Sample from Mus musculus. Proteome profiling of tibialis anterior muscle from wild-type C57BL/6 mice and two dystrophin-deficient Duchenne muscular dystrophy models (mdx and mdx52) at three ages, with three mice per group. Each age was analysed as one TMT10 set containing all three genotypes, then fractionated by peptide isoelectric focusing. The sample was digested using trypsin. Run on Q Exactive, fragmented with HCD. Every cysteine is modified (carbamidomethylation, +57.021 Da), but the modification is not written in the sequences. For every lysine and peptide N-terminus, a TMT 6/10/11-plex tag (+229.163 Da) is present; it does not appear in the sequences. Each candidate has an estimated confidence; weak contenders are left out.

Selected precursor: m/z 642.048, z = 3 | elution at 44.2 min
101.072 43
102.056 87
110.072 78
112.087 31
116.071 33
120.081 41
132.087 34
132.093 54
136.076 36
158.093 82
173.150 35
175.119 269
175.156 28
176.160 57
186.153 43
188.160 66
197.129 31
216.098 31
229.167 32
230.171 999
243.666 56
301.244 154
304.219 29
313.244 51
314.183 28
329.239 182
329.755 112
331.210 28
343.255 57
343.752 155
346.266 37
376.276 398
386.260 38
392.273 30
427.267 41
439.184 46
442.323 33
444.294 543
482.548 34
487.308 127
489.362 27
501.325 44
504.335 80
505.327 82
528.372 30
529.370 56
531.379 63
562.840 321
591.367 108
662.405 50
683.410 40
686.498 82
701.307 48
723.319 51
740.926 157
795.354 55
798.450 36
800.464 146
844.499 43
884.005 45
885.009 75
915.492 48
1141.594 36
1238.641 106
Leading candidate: VKPPEDLQDLGVR, probability 99%
Mods: only the fixed ones; Molecular formula: C80[13C]8H148N20[15N]2O25; Calculated monoisotopic mass: 1923.1195 Da; Backbone bonds with an ion: 9 of 12; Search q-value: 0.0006; Precursor neutral mass: 1923.122 Da; Residues the ladder does not order: P4-E5, L7-Q8, G11-V12
Labelled peaks:
ion	m/z
y1	175.119
y3	331.210
y4	444.294
y7	800.464
y8	915.492
y10	1141.594
y11	1238.641
y12^2	798.450
b1	329.239
b2	686.498
b2^2	343.752
b5^2	505.327
b6^2	562.840
b8^2	683.410
b9^2	740.926
y1-NH3	158.093
y3-NH3	314.183
y4-NH3	427.267
a1	301.244
int PPED	439.184
imm(Q)	101.072
imm(E)	102.056
imm(R-NH3)	112.087
tag ion	230.171